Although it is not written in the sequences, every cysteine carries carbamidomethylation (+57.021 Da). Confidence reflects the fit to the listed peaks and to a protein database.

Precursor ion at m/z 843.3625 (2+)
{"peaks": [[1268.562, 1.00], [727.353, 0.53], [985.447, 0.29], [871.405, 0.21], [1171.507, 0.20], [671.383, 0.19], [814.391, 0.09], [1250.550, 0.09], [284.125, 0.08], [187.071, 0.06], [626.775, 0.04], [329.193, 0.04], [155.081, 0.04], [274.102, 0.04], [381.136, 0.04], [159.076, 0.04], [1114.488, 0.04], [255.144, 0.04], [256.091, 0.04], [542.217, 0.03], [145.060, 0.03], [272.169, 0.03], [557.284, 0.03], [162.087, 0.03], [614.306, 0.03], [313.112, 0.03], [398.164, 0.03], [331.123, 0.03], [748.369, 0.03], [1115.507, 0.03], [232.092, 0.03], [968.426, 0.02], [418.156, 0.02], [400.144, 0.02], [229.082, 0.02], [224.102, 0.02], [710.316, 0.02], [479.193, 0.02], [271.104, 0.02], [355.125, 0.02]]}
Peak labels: {"int. SG": 145.060, "int. PG": 155.081, "a2": 159.076, "b2": 187.071, "int. SGS": 232.092, "y2-NH3": 255.144, "b3-H2O": 256.091, "y2": 272.169, "b3": 274.102, "int. PGE": 284.125, "b4-H2O": 313.112, "y3": 329.193, "b4": 331.123, "int. PGEN": 398.164, "b5-H2O": 400.144, "b5": 418.156, "int. PGENGS": 542.217, "y5": 557.284, "y6": 614.306, "y7": 727.353, "y8": 814.391, "y9": 871.405, "y10-NH3": 968.426, "y10": 985.447, "y11": 1114.488, "y12": 1171.507, "y13-H2O": 1250.550, "y13": 1268.562}
Putative peptide: GESGSPGENGSP[+15.9949]GPMGPR, probability 85%; GESGSPGENGSPGPM[+15.9949]GPR, probability 10%
Modified residues: oxidation on P12 | Theoretical neutral mass: 1684.7111 Da | Precursor mass error: -0.4 ppm | Share of listed intensity explained: 87% | Backbone bonds with an ion: 14 of 17 | Observed mass: 1684.710 Da | Order not shown by the fragments: G1-E2, P14-M15, P17-R18

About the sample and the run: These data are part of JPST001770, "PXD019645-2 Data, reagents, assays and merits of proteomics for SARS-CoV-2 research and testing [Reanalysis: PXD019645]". The protease used was trypsin. For these measurements the instrument was Orbitrap Fusion Lumos.